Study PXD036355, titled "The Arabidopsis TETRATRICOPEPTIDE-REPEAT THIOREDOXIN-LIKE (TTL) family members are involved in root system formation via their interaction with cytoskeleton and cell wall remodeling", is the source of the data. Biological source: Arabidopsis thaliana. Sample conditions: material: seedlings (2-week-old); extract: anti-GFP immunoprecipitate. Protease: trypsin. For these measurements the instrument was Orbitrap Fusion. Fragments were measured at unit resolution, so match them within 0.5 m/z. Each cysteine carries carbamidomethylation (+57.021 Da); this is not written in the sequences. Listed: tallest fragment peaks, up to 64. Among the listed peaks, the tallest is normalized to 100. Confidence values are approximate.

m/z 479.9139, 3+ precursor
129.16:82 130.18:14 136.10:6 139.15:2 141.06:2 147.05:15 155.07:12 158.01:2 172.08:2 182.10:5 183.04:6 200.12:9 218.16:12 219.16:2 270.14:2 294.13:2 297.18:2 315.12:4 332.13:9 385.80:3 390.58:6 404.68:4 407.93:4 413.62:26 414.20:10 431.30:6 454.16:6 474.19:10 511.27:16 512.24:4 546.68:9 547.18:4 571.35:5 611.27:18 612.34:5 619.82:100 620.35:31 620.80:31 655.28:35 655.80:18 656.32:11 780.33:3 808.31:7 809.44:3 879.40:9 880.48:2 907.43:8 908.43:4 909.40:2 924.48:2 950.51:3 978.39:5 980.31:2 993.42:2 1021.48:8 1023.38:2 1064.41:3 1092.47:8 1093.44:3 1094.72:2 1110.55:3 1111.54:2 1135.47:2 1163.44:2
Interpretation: KAPGRCSSYVNAK (0.99)
Elemental formula: C60H100N20O19S | Share of listed intensity explained: 52% | Bond coverage: 6 of 12 | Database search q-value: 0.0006 | Order taken from the database: G4-V10
Peaks accounted for: 129.16: y1-H2O, 136.10: imm. Y, 147.05: y1, 172.08: a2, 182.10: b2-H2O, 183.04: b2-NH3, 200.12: b2, 218.16: y2, 297.18: b3, 315.12: y3-NH3, 332.13: y3, 413.62: y11³⁺ or b8-H2O²⁺, 474.19: parent-H2O³⁺, 571.35: y10²⁺, 619.82: y11²⁺, 655.28: y12²⁺